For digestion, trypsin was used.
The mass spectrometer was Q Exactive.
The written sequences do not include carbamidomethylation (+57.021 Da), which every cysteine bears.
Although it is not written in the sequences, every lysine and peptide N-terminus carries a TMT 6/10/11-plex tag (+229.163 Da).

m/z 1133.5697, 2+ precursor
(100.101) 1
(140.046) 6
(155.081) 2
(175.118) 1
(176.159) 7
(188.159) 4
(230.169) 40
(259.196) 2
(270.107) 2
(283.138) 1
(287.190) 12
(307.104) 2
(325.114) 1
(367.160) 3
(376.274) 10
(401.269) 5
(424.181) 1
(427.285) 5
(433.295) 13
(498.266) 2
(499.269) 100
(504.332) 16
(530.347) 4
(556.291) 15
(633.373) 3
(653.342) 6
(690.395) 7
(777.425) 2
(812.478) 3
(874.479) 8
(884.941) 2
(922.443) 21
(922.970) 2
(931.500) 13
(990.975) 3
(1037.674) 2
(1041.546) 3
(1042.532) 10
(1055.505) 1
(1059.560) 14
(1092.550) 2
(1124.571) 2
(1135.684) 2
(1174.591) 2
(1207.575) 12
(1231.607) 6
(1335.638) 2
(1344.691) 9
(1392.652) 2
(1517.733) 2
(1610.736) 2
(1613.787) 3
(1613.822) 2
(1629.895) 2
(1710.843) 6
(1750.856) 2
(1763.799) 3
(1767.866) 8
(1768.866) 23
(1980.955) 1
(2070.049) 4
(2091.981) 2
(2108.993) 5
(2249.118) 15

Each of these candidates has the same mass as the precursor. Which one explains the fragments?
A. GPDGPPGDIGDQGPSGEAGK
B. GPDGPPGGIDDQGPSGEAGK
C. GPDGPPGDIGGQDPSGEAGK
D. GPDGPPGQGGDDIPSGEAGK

Answer: A

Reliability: high, 99%
Peak annotations:
- GP internal, 155.081
- intact tag, 230.169
- a1, 259.196
- PDG internal, 270.107
- QGP internal, 283.138
- b1, 287.190
- PDGP internal, 367.160
- y1, 376.274
- y2, 433.295
- b3, 499.269
- y3, 504.332
- b4, 556.291
- y4, 633.373
- b5, 653.342
- y5, 690.395
- y6, 777.425
- y7, 874.479
- b8, 922.443
- y8, 931.500
- y9-H2O, 1041.546
- y9-NH3, 1042.532
- y9, 1059.560
- b10, 1092.550
- parent-H2O++, 1124.571
- y10, 1174.591
- b11, 1207.575
- y11, 1231.607
- b12, 1335.638
- y12, 1344.691
- b13, 1392.652
- y15, 1613.787
- y16, 1710.843
- y17, 1767.866